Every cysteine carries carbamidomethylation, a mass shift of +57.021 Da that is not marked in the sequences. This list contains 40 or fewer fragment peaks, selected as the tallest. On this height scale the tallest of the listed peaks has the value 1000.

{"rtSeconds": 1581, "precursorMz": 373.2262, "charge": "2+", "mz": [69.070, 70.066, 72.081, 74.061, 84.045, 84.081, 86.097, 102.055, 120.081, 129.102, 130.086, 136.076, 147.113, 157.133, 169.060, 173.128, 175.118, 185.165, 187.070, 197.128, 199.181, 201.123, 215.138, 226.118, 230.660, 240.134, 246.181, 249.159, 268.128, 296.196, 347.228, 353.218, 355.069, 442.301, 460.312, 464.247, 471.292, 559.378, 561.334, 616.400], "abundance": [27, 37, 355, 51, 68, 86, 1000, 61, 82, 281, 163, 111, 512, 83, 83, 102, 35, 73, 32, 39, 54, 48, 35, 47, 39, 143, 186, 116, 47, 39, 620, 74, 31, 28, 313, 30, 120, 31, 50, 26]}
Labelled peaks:
147.113 → y1
246.181 → y2
347.228 → y3
460.312 → y4
230.660 → y4^2
559.378 → y5
616.400 → y6
187.070 → b2
129.102 → y1-H2O
130.086 → y1-NH3
442.301 → y4-H2O
169.060 → b2-H2O
268.128 → b3-H2O
102.055 → a1
173.128 → internal-TV-CO
197.128 → internal-IT-H2O
201.123 → internal-TV
215.138 → internal-IT
72.081 → imm(V)
74.061 → imm(T)
84.045 → imm(E-H2O)
84.081 → imm(K-NH3)
86.097 → imm(L/I)
Potential peptides:
#1 EGVITVK 0.99
Bonds covered: 6 of 6
Protein match: Heat shock protein 60 (100114031, A0A7M7G1E7)
Taxon: Nasonia vitripennis

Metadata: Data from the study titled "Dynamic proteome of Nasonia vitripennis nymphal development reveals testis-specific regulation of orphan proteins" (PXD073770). The sample was obtained from Nasonia vitripennis. Protein cleavage by trypsin. Measured on Q Exactive HF.